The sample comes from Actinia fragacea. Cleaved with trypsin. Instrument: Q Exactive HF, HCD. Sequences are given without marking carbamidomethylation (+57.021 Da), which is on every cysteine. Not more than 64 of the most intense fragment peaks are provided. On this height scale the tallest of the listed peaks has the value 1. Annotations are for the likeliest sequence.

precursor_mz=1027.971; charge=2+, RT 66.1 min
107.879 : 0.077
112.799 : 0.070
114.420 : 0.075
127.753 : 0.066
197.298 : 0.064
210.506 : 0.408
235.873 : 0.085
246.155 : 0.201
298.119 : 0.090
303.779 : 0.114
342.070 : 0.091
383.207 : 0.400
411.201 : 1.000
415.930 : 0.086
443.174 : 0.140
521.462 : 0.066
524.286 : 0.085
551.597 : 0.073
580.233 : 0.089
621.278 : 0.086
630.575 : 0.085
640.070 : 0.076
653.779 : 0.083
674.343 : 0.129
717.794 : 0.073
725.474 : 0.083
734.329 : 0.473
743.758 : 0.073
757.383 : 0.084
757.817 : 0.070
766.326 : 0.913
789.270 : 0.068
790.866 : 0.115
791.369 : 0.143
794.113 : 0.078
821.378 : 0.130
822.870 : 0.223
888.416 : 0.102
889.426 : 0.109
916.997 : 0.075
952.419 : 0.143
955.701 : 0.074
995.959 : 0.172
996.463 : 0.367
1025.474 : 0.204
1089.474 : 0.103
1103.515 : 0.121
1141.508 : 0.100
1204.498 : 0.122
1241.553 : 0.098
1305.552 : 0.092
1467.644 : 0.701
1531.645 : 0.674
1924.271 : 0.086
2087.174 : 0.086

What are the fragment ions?
246.155 y2, 674.343 y6, 821.378 y7, 952.419 y8, 1089.474 y9, 1204.498 y10, 1305.552 y11, 717.794 y12++, 1531.645 y13, 766.326 y13++, 822.870 y14++, 298.119 b2, 411.201 b3, 524.286 b4, 1103.515 b9, 757.383 y7-CH4SO, 888.416 y8-CH4SO, 1025.474 y9-CH4SO, 1241.553 y11-CH4SO, 1467.644 y13-CH4SO, 734.329 y13-CH4SO++, 757.817 y13-NH3++, 790.866 y14-CH4SO++, 383.207 a3, 443.174 internal PETD, 580.233 internal PETDH, 791.369 y14-CH4SO++ isotope, 889.426 y8-CH4SO isotope

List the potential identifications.
(-17.03)-QWILPETDHMM(+15.99)AVEEAR
How sure: 0.98